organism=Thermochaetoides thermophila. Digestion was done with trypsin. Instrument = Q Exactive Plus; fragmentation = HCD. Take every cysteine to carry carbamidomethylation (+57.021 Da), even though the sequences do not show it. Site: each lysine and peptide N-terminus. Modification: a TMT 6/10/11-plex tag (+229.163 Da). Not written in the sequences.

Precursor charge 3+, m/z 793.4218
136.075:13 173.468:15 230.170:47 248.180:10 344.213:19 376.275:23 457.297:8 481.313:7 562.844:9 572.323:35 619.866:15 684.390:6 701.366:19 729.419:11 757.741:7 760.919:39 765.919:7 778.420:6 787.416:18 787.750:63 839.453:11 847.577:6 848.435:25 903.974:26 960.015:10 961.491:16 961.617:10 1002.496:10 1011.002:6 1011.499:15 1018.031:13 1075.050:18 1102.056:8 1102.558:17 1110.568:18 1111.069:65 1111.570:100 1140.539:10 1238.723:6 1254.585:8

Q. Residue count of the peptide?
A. Residue count: 13.

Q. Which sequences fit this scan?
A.
1. NIDEFYENYNNKK (99%)

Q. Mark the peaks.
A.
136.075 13 imm. Y
173.468 15 ?
230.170 47 tag ion
248.180 10 ?
344.213 19 b1
376.275 23 y1
457.297 8 b2
481.313 7 y4++
562.844 9 y5++
572.323 35 b3
619.866 15 y6++
684.390 6 y7++
701.366 19 b4
729.419 11 ?
757.741 7 ?
760.919 39 ?
765.919 7 y8++
778.420 6 ?
787.416 18 precursor-H2O+++
787.750 63 precursor-NH3+++
839.453 11 y9++
847.577 6 y3
848.435 25 b5
903.974 26 y10++
960.015 10 ?
961.491 16 y11++
961.617 10 y4
1002.496 10 ?
1011.002 6 ?
1011.499 15 b6
1018.031 13 y12++
1075.050 18 ?
1102.056 8 ?
1102.558 17 ?
1110.568 18 ?
1111.069 65 ?
1111.570 100 ?
1140.539 10 b7
1238.723 6 y6
1254.585 8 b8

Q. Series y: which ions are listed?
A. y1, y3, y4, y5, y6, y7, y8, y9, y10, y11 and y12.